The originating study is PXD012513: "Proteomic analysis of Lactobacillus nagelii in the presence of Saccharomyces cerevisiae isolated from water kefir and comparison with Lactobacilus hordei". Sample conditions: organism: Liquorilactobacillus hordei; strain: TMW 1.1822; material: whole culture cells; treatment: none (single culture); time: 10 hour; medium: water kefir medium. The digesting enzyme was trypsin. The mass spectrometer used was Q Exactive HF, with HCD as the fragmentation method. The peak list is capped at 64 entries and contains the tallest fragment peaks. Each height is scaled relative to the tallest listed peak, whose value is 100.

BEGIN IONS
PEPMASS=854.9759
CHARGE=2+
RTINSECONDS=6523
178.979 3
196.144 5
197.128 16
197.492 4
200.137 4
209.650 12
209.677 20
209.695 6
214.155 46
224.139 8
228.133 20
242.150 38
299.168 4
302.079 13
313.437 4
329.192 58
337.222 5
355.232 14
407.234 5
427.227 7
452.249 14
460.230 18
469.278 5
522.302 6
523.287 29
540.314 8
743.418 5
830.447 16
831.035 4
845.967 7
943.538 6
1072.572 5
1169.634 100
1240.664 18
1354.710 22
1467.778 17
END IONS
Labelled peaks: [(200.137, "int. LN-28"), (214.155, "a2"), (224.139, "b2-18"), (228.133, "int. LN"), (242.150, "b2"), (299.168, "int. LNA"), (329.192, "y3"), (337.222, "b3-18"), (355.232, "b3"), (452.249, "b4-17"), (460.230, "y4"), (469.278, "b4"), (522.302, "b5-18"), (523.287, "b5-17"), (540.314, "b5"), (743.418, "y7"), (830.447, "y8"), (845.967, "precursor-18^2"), (943.538, "y9"), (1072.572, "y10"), (1169.634, "y11"), (1240.664, "y12"), (1354.710, "y13"), (1467.778, "y14")]
ID: QILNAPELSGLLMPGR - near certain, 99%
Calculated mass: 1707.9342 Da; Precursor error: +1.8 ppm; Backbone bonds with an ion: 10 of 15; Taxon: Liquorilactobacillus hordei; Observed mass: 1707.937 Da; Residues whose order the peaks leave open: Q1-I2, G10-L12, P14-R16